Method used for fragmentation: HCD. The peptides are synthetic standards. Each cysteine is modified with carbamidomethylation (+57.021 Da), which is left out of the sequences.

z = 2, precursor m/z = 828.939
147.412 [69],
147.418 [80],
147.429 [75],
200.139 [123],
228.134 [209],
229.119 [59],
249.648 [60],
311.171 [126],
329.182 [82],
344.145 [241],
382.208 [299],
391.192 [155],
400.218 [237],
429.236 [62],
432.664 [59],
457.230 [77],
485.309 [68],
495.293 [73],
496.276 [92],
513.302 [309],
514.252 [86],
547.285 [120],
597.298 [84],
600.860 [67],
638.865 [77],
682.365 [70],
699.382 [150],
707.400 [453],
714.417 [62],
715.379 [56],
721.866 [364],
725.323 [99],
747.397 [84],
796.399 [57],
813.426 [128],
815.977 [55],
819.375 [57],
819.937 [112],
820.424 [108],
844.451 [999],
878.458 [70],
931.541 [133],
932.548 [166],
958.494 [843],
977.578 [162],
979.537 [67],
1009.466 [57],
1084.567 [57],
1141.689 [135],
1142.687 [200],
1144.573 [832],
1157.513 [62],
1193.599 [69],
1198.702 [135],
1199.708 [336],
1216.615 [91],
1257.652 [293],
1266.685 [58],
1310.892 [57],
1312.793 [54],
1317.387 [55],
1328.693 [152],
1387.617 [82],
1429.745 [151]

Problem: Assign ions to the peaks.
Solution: 391.192 y3 +SER | 547.285 y5 +GV | 747.397 y7 +SL | 844.451 y8 +P | 958.494 y9 +N | 1144.573 y10 +W | 1257.652 y11 +L | 1328.693 y12 +A | 1429.745 y13 +T | 715.379 y13^2 | 228.134 b2 +NL | 329.182 b3 +T | 400.218 b4 +A | 513.302 b5 +L | 699.382 b6 +W | 813.426 b7 +N | 1266.685 b12 | 311.171 b3-H2O | 382.208 b4-H2O | 495.293 b5-H2O | 496.276 b5-NH3 | 796.399 b7-NH3 | 200.139 a2 | 485.309 a5 | 819.937 parent-H2O^2 | 820.424 parent-NH3^2

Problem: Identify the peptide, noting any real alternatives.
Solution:
* NLTALWNPSLGVSER - 99%

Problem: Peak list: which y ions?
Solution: y3, y5, y7, y8, y9, y10, y11, y12 and y13.